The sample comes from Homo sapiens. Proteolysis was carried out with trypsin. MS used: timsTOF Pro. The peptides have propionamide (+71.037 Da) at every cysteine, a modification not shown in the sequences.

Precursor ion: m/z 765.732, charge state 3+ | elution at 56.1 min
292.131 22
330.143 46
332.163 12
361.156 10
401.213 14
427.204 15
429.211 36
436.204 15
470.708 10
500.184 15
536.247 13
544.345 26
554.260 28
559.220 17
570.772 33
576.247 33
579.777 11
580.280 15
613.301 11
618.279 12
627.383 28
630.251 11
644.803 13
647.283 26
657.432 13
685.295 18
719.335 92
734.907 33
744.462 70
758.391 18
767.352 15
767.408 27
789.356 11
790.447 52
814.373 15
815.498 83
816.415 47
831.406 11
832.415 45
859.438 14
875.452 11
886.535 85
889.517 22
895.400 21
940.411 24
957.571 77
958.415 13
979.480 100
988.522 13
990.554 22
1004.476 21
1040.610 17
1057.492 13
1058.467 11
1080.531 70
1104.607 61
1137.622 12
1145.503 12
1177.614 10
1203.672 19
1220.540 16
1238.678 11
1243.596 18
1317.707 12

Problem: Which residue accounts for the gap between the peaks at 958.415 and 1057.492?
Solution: Delta = 99.077; match: valine (V) (residue mass 99.068).

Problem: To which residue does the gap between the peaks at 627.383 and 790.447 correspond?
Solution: The difference is 163.064, which corresponds to tyrosine (Y), residue mass 163.063.

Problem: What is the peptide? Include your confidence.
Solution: HSVETPYGSVTFTVYGTPKPK, probability 0.99

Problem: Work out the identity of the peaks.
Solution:
790.45: y7
570.77: b11-H2O++
627.38: y6
554.26: b5
940.41: b9-H2O
889.52: y8
990.55: y9
427.20: b8-H2O++
436.20: b8++
814.37: b7
1057.49: b10
536.25: b5-H2O
958.42: b9
1137.62: y10
1238.68: y11
579.78: b11++
470.71: b9-H2O++

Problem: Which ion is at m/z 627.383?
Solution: m/z 627.383 is labelled y6, which refers to the last 6 residues (GTPKPK), charge 1+.

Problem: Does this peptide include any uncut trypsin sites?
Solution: The peptide contains none.

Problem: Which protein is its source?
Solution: Protein NDRG2 (NDRG2, Q9UN36), residues 41 to 61.